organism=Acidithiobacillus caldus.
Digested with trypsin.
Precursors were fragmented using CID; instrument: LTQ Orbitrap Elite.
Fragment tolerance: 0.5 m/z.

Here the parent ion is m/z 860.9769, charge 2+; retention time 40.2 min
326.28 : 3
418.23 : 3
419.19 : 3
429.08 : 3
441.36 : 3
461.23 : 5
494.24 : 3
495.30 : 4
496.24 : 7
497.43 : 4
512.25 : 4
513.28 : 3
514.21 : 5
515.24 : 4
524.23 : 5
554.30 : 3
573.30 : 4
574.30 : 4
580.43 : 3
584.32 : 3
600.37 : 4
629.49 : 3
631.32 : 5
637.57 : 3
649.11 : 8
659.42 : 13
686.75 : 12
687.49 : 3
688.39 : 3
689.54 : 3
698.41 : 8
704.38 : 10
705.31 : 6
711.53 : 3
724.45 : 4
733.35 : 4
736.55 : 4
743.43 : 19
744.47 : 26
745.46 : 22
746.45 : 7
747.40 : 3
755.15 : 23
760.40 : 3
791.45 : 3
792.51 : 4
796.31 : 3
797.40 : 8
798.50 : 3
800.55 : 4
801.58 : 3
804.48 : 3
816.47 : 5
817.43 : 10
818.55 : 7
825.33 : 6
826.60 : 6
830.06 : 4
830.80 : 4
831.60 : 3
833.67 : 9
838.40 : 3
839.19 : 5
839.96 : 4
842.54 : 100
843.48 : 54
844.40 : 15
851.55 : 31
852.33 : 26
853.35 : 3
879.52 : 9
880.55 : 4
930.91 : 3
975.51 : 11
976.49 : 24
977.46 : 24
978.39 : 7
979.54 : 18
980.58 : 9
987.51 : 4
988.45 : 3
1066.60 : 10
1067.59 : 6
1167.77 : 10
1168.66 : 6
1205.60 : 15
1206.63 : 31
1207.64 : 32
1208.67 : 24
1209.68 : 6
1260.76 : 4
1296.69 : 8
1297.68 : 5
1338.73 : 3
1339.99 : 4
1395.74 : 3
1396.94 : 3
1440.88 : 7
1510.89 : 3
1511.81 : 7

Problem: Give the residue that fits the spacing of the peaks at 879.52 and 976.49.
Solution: A gap of 96.97 fits proline (P), residue mass 97.05.

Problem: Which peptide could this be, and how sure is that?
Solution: IVLVETSHPGNIGSAAR (99%)

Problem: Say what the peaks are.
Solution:
y_5: 461.23
y_6: 574.30
y_7: 688.39
y_8: 745.46
y_9: 842.54
y_10: 979.54
y_11: 1066.60
y_12: 1167.77
y_12^2: 584.32
y_13: 1296.69
y_13^2: 649.11
y_14: 1395.74
y_14^2: 698.41
y_15^2: 755.15
y_16^2: 804.48
b_3: 326.28
b_8: 879.52
b_9: 976.49
b_12: 1260.76
b_13^2: 659.42
b_7-H2O: 724.45
y_8+i: 746.45
y_9+i: 843.48
b_8+i: 880.55
y_10+i: 980.58
y_11+i: 1067.59
y_12+i: 1168.66
y_13+i: 1297.68

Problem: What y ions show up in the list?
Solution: y5, y6, y7, y8, y9, y10, y11, y12, y13, y14, y15 and y16.

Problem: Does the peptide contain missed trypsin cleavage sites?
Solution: No, none.

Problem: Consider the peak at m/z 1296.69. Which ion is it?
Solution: The ion y_13 accounts for m/z 1296.69: the last 13 residues (ETSHPGNIGSAAR), charge 1+.

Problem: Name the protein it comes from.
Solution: tRNA (cytidine/uridine-2'-O-)-methyltransferase TrmJ (trmJ, A0A1E7YJW0), residues 23 to 39.